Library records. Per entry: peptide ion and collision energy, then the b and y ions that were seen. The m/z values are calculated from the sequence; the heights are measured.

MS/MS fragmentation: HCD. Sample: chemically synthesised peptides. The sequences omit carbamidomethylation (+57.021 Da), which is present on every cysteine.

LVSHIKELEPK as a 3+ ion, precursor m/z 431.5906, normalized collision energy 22
{147.113, 20} (y1)
{213.160, 100} (b2)
{244.166, 150} (y2)
{372.219, 10} (y6(2+))
{428.761, 20} (y7(2+))
{437.251, 20} (b4)
{486.292, 20} (y4)
{497.290, 40} (y8(2+))
{525.303, 90} (b9(2+))
{540.806, 1000} (y9(2+))
{590.340, 450} (y10(2+))
{615.335, 20} (y5)
{743.430, 20} (y6)
{856.514, 20} (y7)

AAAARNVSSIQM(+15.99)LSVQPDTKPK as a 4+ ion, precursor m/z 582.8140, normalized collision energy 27
{143.081, 255} (b2)
{147.113, 109} (y1)
{214.119, 55} (b3)
{244.166, 127} (y2)
{327.688, 55} (b7(2+))
{343.198, 146} (y6(2+))
{371.204, 55} (b8(2+))
{456.761, 36} (y8(2+))
{463.247, 36} (y12(3+))
{473.308, 91} (y4)
{500.277, 91} (y9(2+))
{535.291, 73} (b11(2+))
{555.300, 109} (b6)
{556.819, 36} (y10(2+))
{608.809, 109} (b12(2+))
{630.337, 182} (y11(2+))
{654.368, 146} (b7)
{665.351, 36} (b13(2+))
{685.388, 945} (y6)
{694.366, 309} (y12(2+))
{705.712, 164} (y19(3+))
{708.867, 36} (b14(2+))
{729.391, 1000} (y20(3+))
{741.400, 91} (b8)
{750.908, 127} (y13(2+))
{753.070, 255} (y21(3+))
{758.401, 36} (b15(2+))
{794.424, 273} (y14(2+))
{813.446, 127} (y7)
{828.432, 182} (b9)
{837.940, 200} (y15(2+))
{912.515, 127} (y8)
{941.516, 127} (b10)
{999.547, 146} (y9)
{1112.631, 73} (y10)

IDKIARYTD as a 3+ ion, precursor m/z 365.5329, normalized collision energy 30
{134.045, 210} (y1)
{229.118, 30} (b2)
{235.092, 60} (y2)
{349.221, 40} (b6(2+))
{357.213, 150} (b3)
{398.156, 20} (y3)
{433.740, 130} (y7(2+))
{470.297, 10} (b4)
{491.254, 170} (y8(2+))
{554.257, 110} (y4)
{625.294, 880} (y5)
{738.378, 1000} (y6)

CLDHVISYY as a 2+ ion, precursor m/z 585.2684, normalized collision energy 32
{182.081, 1000} (y1)
{263.608, 20} (b4(2+))
{274.122, 40} (b2)
{313.142, 50} (b5(2+))
{345.145, 240} (y2)
{389.149, 40} (b3)
{413.200, 80} (b7(2+))
{526.208, 600} (b4)
{625.276, 900} (b5)
{738.360, 470} (b6)
{825.392, 480} (b7)
{988.456, 110} (b8)

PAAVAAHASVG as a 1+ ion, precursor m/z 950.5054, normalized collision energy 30
{240.134, 160} (b3)
{339.203, 180} (b4)
{410.240, 230} (b5)
{470.236, 570} (y5)
{481.277, 450} (b6)
{618.336, 1000} (b7)
{689.373, 810} (b8)
{776.405, 420} (b9)
{875.473, 280} (b10)